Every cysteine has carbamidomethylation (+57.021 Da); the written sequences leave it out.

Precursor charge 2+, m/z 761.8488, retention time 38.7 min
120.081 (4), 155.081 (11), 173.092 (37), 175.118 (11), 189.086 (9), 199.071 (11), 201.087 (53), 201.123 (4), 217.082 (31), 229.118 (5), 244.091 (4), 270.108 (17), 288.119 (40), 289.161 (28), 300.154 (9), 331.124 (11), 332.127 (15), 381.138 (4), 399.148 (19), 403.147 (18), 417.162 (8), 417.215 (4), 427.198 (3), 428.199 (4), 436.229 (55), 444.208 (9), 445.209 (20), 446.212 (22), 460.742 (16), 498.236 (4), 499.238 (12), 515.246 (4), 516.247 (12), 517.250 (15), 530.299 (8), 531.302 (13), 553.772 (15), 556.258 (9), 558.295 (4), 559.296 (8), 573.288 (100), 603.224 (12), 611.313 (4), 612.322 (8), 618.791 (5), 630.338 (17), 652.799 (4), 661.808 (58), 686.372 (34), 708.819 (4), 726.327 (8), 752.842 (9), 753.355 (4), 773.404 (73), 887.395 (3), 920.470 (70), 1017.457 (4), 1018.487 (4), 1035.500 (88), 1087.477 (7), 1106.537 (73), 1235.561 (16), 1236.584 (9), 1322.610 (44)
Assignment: AESEADFSIHFNR, secure
Mass error: -1.2 ppm
Intensity explained: 77%
Bond coverage: 12 of 12
Observed mass: 1521.683 Da
Residues the ladder does not order: none
Fragment assignments:
imm(F): 120.081
a2: 173.092
y1: 175.118
internal ES-CO: 189.086
internal ES-H2O: 199.071
b2: 201.087
internal SI: 201.123
internal ES: 217.082
b3-H2O: 270.108
b3: 288.119
y2: 289.161
b4-H2O: 399.148
internal SEAD: 403.147
b4: 417.162
y3: 436.229
y7^2+: 460.742
y9^2+: 553.772
y4-NH3: 556.258
y4: 573.288
b6: 603.224
y11-H2O^2+: 652.799
y11^2+: 661.808
y5: 686.372
y12^2+: 726.327
p-H2O^2+: 752.842
y6: 773.404
y7: 920.470
y8: 1035.500
y9: 1106.537
y11: 1322.610

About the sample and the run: The sample originates from Homo sapiens. Fragmentation was carried out by HCD.